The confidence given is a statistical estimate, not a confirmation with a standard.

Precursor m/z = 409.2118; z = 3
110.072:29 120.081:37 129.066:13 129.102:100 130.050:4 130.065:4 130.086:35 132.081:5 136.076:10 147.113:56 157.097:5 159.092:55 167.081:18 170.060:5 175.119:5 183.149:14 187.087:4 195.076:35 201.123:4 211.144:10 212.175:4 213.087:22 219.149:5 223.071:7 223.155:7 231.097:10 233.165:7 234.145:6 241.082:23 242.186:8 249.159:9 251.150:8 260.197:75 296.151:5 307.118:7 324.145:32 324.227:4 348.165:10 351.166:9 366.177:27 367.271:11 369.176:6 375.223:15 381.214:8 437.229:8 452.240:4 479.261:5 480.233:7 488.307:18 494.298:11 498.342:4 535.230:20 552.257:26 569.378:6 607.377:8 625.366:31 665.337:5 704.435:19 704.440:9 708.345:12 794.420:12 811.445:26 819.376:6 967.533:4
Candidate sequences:
#1 EEGVWHIDLK (99%)
Modified residues: none | Chemical formula: C56H84N14O17 | Theoretical neutral mass: 1224.6139 Da | Mass error: -0.3 ppm | Intensity explained: 56% | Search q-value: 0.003 | Observed mass: 1224.614 Da | Residues whose order the peaks leave open: G3-V4
Peak assignments:
147.113 y1
260.197 y2
375.223 y3
488.307 y4
625.366 y5
811.445 y6
967.533 y8
129.102 y1-H2O
130.086 y1-NH3
242.186 y2-H2O
794.420 y6-NH3
241.082 b2-H2O
231.097 a2
366.177 HID internal
437.229 WHI internal
479.261 HIDL internal
480.233 GVWH internal
552.257 WHID internal
110.072 imm(H)
159.092 imm(W)

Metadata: The study's record names Spodoptera frugiperda and Trichoplusia ni. Recorded for this sample: strain: Sf21; material: cells; extract: tryptic peptides, high pH reversed-phase prefractionated; method: MaxQuant Andromeda peak list, HCD FTMS. The protein sample was treated with trypsin for digestion. The peak lists were processed by MaxQuant, which moves fragments of known charge to their 1+ m/z.